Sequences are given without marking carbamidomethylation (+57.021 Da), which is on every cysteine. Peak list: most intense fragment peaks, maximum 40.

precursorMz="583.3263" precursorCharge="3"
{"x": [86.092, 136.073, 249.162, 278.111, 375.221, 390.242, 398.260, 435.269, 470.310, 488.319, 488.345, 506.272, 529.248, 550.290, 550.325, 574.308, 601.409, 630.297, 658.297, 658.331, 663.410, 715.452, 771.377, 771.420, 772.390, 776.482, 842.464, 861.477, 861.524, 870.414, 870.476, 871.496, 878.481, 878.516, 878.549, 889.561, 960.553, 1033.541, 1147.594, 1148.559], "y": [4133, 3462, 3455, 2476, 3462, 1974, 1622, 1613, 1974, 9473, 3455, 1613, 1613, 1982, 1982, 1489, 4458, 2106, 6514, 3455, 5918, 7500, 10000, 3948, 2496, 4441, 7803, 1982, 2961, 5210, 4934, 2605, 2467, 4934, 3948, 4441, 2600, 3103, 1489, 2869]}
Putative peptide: [Gln->pyro-Glu]-QNRFEIVYNLLSLR
Match confidence: secure
PTMs: cyclisation to pyroglutamate on the N-terminus; Formula: C80H126N22O22; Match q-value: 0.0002
Ion assignments:
488.319 y4+
601.409 y5+
715.452 y6+
878.516 y7+
529.248 b4+
658.297 b5+
771.377 b6+
470.310 y4-H2O+
861.477 y7-NH3+
960.553 y8-NH3+
136.073 imm(Y)

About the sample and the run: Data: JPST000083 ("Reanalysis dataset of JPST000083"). Sample from Homo sapiens. Sample conditions: strain: 414C2 induced pluripotent stem cell line; material: cells. Enzyme: trypsin. Spectrometer: TripleTOF 5600.